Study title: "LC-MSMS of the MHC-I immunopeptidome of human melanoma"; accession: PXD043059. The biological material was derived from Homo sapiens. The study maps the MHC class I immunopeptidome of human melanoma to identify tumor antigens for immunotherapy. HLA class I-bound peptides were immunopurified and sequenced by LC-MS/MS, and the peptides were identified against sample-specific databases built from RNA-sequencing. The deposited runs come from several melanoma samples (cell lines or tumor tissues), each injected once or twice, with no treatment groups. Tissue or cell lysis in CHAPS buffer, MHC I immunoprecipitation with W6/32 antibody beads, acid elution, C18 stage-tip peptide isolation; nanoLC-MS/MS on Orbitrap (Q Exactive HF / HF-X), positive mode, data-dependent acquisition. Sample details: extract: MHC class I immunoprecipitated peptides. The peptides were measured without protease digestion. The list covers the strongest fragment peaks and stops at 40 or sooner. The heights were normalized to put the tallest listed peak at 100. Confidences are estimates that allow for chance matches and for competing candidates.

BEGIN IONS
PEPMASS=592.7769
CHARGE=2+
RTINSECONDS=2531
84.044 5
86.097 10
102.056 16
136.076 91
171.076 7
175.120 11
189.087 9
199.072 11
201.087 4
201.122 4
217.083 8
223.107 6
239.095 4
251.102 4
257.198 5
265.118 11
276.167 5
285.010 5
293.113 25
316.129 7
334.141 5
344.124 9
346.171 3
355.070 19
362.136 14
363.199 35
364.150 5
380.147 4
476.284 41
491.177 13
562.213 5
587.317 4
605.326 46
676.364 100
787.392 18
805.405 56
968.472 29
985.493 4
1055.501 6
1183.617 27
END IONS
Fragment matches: y1+ = 175.120; y2+ = 276.167; y3+ = 363.199; y4+ = 476.284; y5+ = 605.326; y6+ = 676.364; y7+ = 805.405; y8+ = 968.472; y9+ = 1055.501; b2+ = 217.083; b3+ = 380.147; y3-NH3+ = 346.171; y5-H2O+ = 587.317; y7-H2O+ = 787.392; b2-H2O+ = 199.072; b3-H2O+ = 362.136; b4-H2O+ = 491.177; b5-H2O+ = 562.213; a1+ = 102.056; a2+ = 189.087; int. EA = 201.087; int. IS = 201.122; int. SY-CO = 223.107; int. SY = 251.102; int. YE-CO = 265.118; int. YE = 293.113; int. YEA = 364.150; imm. E-H2O = 84.044; imm. L/I = 86.097; imm. Y = 136.076
Shortlist:
- ESYEAEISTR (high, 99%)
Formula: C49H77N13O21
Intensity explained: 87%
Cleavages seen: 9 of 9
Protein: Zinc finger FYVE domain-containing protein 9 (ZFYVE9, O95405)